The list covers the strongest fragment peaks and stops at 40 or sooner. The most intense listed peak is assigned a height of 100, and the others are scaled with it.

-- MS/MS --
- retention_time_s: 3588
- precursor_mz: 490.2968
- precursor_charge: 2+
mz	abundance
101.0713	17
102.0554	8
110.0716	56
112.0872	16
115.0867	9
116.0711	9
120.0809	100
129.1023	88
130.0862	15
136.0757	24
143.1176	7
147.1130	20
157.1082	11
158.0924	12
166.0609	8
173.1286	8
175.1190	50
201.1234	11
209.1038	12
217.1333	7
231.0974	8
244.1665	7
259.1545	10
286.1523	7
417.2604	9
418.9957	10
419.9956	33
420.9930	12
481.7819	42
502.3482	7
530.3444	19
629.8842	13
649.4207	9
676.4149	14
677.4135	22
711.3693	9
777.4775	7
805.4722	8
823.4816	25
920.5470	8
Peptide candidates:
* RFLLFQR (prob. 99%)
Mods: none
Chemical formula: C47H74N14O9
Calculated monoisotopic mass: 978.5763 Da
Error: +2.8 ppm
Share of listed intensity explained: 49%
Measured neutral mass: 978.579 Da
Annotated peaks: F immonium = 120.0809 | y1 = 175.1190 | parent-NH3++ = 481.7819 | y6 = 823.4816 | b5 = 677.4135 | b4 = 530.3444 | Q immonium = 101.0713 | R-NH3 immonium = 112.0872 | y5 = 676.4149 | y1-NH3 = 158.0924 | y1-H2O = 157.1082 | a5 = 649.4207 | b3 = 417.2604 | b6 = 805.4722 | y2-NH3 = 286.1523 | a6 = 777.4775 | a4 = 502.3482

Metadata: Sample from Sus scrofa domesticus. Proteolytic enzyme: trypsin. Source instrument: Q Exactive.